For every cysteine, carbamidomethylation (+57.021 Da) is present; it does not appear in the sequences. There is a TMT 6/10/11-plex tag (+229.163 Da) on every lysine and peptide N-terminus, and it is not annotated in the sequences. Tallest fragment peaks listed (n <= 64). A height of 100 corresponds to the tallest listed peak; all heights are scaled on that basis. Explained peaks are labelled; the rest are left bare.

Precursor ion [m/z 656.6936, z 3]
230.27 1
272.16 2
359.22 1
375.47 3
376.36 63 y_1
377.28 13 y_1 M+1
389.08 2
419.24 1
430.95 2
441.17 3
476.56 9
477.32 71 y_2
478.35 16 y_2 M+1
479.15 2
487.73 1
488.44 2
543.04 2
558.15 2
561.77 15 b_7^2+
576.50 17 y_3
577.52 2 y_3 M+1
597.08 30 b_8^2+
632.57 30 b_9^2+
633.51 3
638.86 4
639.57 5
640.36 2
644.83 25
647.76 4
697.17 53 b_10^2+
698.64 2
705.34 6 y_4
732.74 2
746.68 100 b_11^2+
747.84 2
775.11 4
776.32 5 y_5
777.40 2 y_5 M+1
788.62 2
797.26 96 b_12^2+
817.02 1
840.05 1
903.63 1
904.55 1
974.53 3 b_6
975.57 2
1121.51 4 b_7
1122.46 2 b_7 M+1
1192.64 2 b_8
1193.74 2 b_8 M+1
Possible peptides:
1. WQDMLAFAAEVTK: 99%
Modified residues: only the fixed ones | Explained intensity: 85% | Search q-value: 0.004 | From protein: ATP synthase subunit delta (atpH, P0ABA5) | Residues: 28-40 | Protein's organism: Escherichia coli | Observed mass: 1967.059 Da

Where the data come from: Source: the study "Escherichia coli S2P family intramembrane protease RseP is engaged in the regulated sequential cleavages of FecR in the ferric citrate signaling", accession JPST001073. This sample is of Escherichia coli origin. The study searched for new substrates and physiological roles of the E. coli intramembrane protease RseP. Membrane fractions from a ΔrseA ΔrseP strain expressing wild-type RseP or the proteolytically inactive RseP(E23Q) (three biological replicates each) were compared by TMT 6-plex quantitative proteomics. Sample details: strain: K-12 ΔrseA ΔrseP (KK377); material: cells; extract: membrane fraction; medium: L broth with 0.4% glucose, 1 mM IPTG, 1 mM cAMP; time: mid-log phase; method: TMT 6-plex, SPS-MS3, Orbitrap Fusion Lumos, CID ion trap MS2; tmt channels: RseP wild type and RseP(E23Q) mutant, 3 replicates each. Protein digestion was performed with trypsin. Fragment tolerance: 0.5 m/z.